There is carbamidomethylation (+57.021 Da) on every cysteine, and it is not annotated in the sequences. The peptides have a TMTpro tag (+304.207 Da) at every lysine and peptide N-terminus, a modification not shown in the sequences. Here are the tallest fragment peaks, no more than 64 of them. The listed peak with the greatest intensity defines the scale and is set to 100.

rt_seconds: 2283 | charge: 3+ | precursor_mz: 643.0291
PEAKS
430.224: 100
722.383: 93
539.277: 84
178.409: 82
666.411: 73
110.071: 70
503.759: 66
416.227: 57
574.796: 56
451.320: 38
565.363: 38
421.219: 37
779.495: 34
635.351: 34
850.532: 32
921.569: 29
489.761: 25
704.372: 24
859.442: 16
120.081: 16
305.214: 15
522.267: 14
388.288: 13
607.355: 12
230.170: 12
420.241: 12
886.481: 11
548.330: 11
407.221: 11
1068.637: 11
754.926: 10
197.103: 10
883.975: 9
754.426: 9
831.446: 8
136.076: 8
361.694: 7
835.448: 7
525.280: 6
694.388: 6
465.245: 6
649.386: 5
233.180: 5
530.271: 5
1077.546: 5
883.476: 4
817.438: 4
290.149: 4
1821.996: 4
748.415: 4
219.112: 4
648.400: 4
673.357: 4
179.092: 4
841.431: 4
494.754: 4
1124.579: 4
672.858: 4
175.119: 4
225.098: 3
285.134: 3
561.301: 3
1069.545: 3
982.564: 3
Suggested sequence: CGLSHFAALTNK 0.99
PTMs: only the fixed ones
Formula: C73[13C]14H141N19[15N]4O23S
Explained intensity: 74%
Protein: RCC1-like G exchanging factor-like protein (RCC1L, Q96I51)
Residues: 401-412
Precursor neutral mass: 1926.065 Da
Annotation: 451.320 -> y1; 565.363 -> y2; 666.411 -> y3; 779.495 -> y4; 850.532 -> y5; 921.569 -> y6; 1068.637 -> y7; 465.245 -> b1; 522.267 -> b2; 635.351 -> b3; 722.383 -> b4; 859.442 -> b5; 430.224 -> b5 2+; 503.759 -> b6 2+; 1077.546 -> b7; 539.277 -> b7 2+; 574.796 -> b8 2+; 648.400 -> y3-H2O; 649.386 -> y3-NH3; 704.372 -> b4-H2O; 841.431 -> b5-H2O; 421.219 -> b5-H2O 2+; 494.754 -> b6-H2O 2+; 530.271 -> b7-H2O 2+; 672.858 -> b10-H2O 2+; 607.355 -> a3; 694.388 -> a4; 831.446 -> a5; 197.103 -> int SH-CO; 219.112 -> int FA; 225.098 -> int SH; 285.134 -> int HF; 290.149 -> int FAA; 110.071 -> imm H; 120.081 -> imm F; 305.214 -> whole tag; 673.357 -> b10-H2O 2+ 13C

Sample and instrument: Sample species: Homo sapiens. Conditions of this sample: strain: HCT116; material: cell lysate; extract: soluble fraction after 48-58 °C heat gradient; multiplexed treatments: water control, O-acetyl-ADP-ribose, ADP-ribose, nicotinamide, NAD, AMP (1 mM each). Protein cleavage by trypsin. Precursors were fragmented using HCD; instrument: Orbitrap Fusion Lumos.